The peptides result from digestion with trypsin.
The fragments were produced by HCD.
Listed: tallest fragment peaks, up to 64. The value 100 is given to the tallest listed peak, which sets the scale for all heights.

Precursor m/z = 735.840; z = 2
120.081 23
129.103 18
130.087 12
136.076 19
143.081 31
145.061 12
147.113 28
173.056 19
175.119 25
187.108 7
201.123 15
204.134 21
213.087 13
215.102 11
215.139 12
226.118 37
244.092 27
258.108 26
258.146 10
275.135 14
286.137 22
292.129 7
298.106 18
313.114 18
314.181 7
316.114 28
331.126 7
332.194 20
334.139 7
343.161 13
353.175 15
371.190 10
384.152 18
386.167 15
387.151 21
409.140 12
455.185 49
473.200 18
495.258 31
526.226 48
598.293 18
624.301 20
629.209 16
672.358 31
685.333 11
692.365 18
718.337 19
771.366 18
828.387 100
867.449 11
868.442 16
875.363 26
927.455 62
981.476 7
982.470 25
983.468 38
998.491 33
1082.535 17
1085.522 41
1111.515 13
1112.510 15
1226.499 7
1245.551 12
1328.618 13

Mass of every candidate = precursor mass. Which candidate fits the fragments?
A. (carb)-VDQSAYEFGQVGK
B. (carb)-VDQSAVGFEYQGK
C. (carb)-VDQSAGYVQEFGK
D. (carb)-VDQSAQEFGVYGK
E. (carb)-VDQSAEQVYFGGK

(carb)-VDQSAVGFEYQGK, labeled B.

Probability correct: 90%
Interpreted peaks:
ion	m/z
y1	147.113
y2	204.134
y3	332.194
y4	495.258
y5	624.301
y6	771.366
y7	828.387
y8	927.455
y9	998.491
y10	1085.522
y12	1328.618
b1	143.081
b2	258.108
b3	386.167
b4	473.200
y1-H2O	129.103
y1-NH3	130.087
y2-NH3	187.108
y3-H2O	314.181
y9-NH3	981.476
y11-H2O++	598.293
b4-H2O	455.185
b5-H2O	526.226
int. DQ	244.092
int. SAV	258.146
int. YQ	292.129
int. DQS-H2O	313.114
int. DQS	331.126
int. GFE	334.139
Imm-F	120.081
Imm-Y	136.076